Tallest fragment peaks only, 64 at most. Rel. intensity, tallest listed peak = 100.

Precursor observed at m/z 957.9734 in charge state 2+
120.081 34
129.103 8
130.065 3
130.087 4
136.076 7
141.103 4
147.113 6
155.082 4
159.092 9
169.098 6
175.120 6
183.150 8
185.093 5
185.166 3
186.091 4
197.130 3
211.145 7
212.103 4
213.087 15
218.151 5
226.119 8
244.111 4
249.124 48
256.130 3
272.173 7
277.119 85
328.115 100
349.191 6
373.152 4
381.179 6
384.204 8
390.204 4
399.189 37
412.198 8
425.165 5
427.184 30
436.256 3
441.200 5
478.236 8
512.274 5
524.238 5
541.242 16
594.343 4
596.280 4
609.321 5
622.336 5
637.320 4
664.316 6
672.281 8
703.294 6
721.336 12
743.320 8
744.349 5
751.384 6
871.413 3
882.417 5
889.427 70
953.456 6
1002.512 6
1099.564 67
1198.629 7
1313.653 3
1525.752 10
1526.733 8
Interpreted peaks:
imm(F)	120.081
y1-H2O	129.103
y1-NH3	130.087
int PA-CO	141.103
y1	147.113
imm(W)	159.092
int PA	169.098
int IP-CO	183.150
int PD-CO	185.093
int VP	197.130
int IP	211.145
int PD	213.087
y2	218.151
int PAG	226.119
int GW	244.111
a2	249.124
b2	277.119
int PDD	328.115
y3	349.191
int GWE	373.152
b3	390.204
int PAGW	412.198
int PDDV	427.184
int PLPAG	436.256
int IPDD	441.200
y4	478.236
int PDDVP	524.238
int PAGWE	541.242
int PLPAGW	622.336
int PDDVPL	637.320
y5	664.316
int PAGWEM	672.281
y6	721.336
y8-H2O	871.413
y8	889.427
y9	1002.512
y10	1099.564
y11	1198.629
y12	1313.653
y14	1525.752
Best candidate: FEIPDDVPLPAGWEMAK
P(correct): 0.99
Modifications: none
Elemental formula: C89H131N19O26S
Share of listed intensity explained: 80%
Organism: Homo sapiens
Precursor neutral mass: 1913.932 Da
Specificity: one end was not made by the enzyme

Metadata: Source species: Homo sapiens. Sample details: strain: HEK293T; material: cells; genotype: Flag-YAP with HA-TAK1 kinase-dead overexpression; extract: anti-Flag immunoprecipitate (YAP). The digestion used trypsin. The fragmentation method was HCD, and the measurements were made on LTQ Orbitrap Elite.